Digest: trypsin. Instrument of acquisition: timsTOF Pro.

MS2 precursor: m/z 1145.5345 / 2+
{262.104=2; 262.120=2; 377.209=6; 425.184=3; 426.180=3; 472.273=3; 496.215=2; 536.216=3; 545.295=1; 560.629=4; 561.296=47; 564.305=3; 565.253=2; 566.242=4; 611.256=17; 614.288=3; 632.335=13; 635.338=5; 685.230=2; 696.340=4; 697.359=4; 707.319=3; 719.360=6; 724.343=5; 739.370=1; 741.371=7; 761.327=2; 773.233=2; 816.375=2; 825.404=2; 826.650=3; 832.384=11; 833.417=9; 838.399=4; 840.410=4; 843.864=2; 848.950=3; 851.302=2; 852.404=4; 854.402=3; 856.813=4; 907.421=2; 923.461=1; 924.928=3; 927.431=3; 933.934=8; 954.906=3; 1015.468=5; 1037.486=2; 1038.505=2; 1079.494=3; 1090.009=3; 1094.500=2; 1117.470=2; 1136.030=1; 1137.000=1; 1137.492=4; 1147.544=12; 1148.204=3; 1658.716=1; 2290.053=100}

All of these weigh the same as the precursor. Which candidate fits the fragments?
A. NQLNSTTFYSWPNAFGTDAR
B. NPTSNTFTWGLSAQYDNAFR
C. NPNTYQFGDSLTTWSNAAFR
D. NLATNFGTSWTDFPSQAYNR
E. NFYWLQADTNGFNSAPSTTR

The answer is E, NFYWLQADTNGFNSAPSTTR. How many b and y ions does each candidate match? 0 for A, 1 for B, 0 for C, 0 for D and 13 for E.

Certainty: fairly confident
Explained peaks: 262.120 (b2) | 377.209 (y3) | 425.184 (b3) | 561.296 (y5) | 611.256 (b4) | 632.335 (y6) | 707.319 (b5-NH3) | 719.360 (y7) | 724.343 (b5) | 816.375 (y8-NH3) | 833.417 (y8) | 840.410 (y16²⁺) | 852.404 (b6) | 924.928 (y17-NH3²⁺) | 1037.486 (y10) | 1079.494 (y19-H2O²⁺) | 1137.000 (precursor-NH3²⁺) | 1658.716 (b14) | 2290.053 (precursor)